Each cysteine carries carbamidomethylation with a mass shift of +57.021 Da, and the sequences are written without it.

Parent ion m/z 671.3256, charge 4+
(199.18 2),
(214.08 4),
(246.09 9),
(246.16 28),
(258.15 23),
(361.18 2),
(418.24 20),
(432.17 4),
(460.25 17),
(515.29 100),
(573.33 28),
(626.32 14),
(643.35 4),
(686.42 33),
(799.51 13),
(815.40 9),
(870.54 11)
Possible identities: {"SSGAELLDAFVYHNYSIGDQPGSVR": "tentative, 60%"}
Annotation: 515.29 = y5 | 258.15 = y5(2+) | 418.24 = y4 | 626.32 = y6-17 | 815.40 = y8 | 643.35 = y6 | 214.08 = b3-18 | 432.17 = b5

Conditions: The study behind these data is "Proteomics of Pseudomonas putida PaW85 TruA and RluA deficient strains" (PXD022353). Taxon: Pseudomonas putida KT2440. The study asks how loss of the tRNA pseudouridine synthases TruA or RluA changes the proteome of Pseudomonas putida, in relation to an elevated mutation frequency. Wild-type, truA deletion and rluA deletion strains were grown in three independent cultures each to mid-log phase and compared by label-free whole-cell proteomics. The digesting enzyme was trypsin. Instrument for these spectra: LTQ Orbitrap XL.